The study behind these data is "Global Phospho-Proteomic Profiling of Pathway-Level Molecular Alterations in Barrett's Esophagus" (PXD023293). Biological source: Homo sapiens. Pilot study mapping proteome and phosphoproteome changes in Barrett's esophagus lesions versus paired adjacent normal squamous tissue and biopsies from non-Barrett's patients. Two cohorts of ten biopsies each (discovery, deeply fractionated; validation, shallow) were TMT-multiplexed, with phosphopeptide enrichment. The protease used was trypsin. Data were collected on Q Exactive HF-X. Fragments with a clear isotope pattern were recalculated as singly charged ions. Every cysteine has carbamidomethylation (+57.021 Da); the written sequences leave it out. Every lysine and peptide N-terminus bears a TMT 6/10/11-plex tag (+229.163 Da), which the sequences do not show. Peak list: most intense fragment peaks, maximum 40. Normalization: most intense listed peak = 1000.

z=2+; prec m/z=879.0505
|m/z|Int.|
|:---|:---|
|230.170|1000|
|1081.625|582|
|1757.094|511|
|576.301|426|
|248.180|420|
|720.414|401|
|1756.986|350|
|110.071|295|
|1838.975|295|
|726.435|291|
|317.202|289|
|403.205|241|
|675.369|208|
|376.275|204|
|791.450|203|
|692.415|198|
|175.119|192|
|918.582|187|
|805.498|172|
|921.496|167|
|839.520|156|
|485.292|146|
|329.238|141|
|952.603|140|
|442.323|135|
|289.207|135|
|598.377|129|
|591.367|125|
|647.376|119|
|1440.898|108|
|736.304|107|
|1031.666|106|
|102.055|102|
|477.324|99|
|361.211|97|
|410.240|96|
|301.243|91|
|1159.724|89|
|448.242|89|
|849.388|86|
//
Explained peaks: y1 +K 376.275 | y2 +T 477.324 | y3 +N 591.367 | y4 +T 692.415 | y5 +L 805.498 | y6 +L 918.582 | y7 +I 1031.666 | y8 +Q 1159.724 | y11 +PAL 1440.898 | b1 +S 317.202 | b3 +PA 485.292 | b4 +L 598.377 | b5 +Q 726.435 | b6 +I 839.520 | b7 +L 952.603 | a1 289.207 | prec 1757.094 | int. PALQ 410.240 | cleaved tag 230.170
Peptide: SPALQILLTNTK
Confidence: firm, 99%
PTMs: only the fixed ones
Elemental formula: C74[13C]8H143N17[15N]2O22
Theoretical neutral mass: 1756.0864 Da
Precursor error: +0.0 ppm
Bond coverage: 10 of 11
Protein match: Mevalonate kinase (MVK, Q03426)
Protein's organism: Homo sapiens
Neutral mass: 1756.086 Da
Residues the ladder does not order: P2-A3